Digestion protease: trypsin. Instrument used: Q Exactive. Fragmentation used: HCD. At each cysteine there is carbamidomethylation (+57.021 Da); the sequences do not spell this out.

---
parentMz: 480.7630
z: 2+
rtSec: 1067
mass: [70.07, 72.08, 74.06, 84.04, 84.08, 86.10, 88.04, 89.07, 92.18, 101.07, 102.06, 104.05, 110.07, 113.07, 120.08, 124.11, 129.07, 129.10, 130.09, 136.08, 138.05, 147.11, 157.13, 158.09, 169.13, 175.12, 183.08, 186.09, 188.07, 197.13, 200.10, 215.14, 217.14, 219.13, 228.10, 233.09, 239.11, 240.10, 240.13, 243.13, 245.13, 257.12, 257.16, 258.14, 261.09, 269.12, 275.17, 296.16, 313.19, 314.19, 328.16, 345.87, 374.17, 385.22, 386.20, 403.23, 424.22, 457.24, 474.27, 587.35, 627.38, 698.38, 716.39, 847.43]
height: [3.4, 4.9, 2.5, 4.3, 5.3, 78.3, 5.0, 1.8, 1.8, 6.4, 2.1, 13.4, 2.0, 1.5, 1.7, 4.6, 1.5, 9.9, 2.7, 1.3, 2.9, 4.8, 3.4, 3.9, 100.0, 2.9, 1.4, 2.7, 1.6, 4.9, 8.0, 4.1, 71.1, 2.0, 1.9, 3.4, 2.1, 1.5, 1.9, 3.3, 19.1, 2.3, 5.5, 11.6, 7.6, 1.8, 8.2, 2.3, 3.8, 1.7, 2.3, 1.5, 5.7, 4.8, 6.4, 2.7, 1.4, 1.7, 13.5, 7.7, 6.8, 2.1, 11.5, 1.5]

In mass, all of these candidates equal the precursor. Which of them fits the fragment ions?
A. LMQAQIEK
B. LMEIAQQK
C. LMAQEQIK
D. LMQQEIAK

B: LMEIAQQK. The b and y ions that match come to 5 for A, 10 for B, 5 for C and 5 for D.

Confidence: 99%
Annotation: 86.10: imm(L/I); 217.14: a2; 245.13: b2; 474.27: y4; 104.05: imm(M); 258.14: y2-NH3; 716.39: y6; 129.10: y1-H2O; 275.17: y2; 200.10: internal AQ; 587.35: y5; 261.09: internal ME; 386.20: y3-NH3; 101.07: imm(Q); 374.17: b3; 257.16: y2-H2O; 84.08: imm(K-NH3); 385.22: y3-H2O; 147.11: y1; 84.04: imm(E-H2O); 215.14: internal EI-CO; 313.19: internal IAQ; 233.09: internal ME-CO; 243.13: internal EI; 403.23: y3; 130.09: y1-NH3; 328.16: internal AQQ; 257.12: internal QQ; 698.38: y6-H2O; 102.06: imm(E); 457.24: y4-NH3; 847.43: y7; 424.22: y7²⁺